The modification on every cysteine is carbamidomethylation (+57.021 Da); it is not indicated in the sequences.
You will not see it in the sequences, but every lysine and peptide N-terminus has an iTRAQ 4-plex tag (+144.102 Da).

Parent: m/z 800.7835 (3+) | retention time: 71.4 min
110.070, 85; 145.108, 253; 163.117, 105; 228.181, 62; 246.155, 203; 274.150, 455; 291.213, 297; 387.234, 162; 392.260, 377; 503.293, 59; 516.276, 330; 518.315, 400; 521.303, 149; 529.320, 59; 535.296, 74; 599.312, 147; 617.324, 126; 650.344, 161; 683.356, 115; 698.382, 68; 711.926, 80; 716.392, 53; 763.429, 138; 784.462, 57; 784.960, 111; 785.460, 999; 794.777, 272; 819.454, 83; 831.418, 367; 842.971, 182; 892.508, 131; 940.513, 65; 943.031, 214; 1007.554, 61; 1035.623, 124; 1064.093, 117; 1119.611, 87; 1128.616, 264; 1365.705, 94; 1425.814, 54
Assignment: ELETVDFKDKLEETK
Confidence in the match: almost certain, 99%
Molecular formula: C96[13C]12H178N22[15N]4O34
Calculated mass: 2399.3283 Da
Share of listed intensity explained: 88%
Backbone bonds with an ion: 13 of 14
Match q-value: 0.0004
Organism: Homo sapiens
Observed mass: 2399.329 Da
Order not fixed by the main ion series: K8-D9
Ions assigned: 145.108 tag ion, 246.155 a1, 274.150 b1, 291.213 y1, 387.234 b2, 392.260 y2, 503.293 y3-H2O, 516.276 b3, 518.315 y6++, 521.303 y3, 535.296 internal-DFK, 599.312 b4-H2O, 617.324 b4, 650.344 y4, 683.356 b9++, 698.382 b5-H2O, 711.926 y8++, 716.392 b5, 763.429 y5, 785.460 y9++, 794.777 precursor-H2O+++, 819.454 b10++, 831.418 b6, 842.971 y10++, 892.508 y11++, 940.513 b12++, 943.031 y12++, 1007.554 y13++, 1035.623 y6, 1064.093 y14++, 1365.705 b9

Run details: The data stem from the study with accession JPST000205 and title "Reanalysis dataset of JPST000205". Organism: Homo sapiens. The sample: strain: HCT116; material: cells; health: colorectal cancer; itraq mix: metastatic clone (116, 117) vs non-metastatic parent clone (114, 115). Digestion of the proteins employed trypsin. The instrument used was LTQ Orbitrap Velos.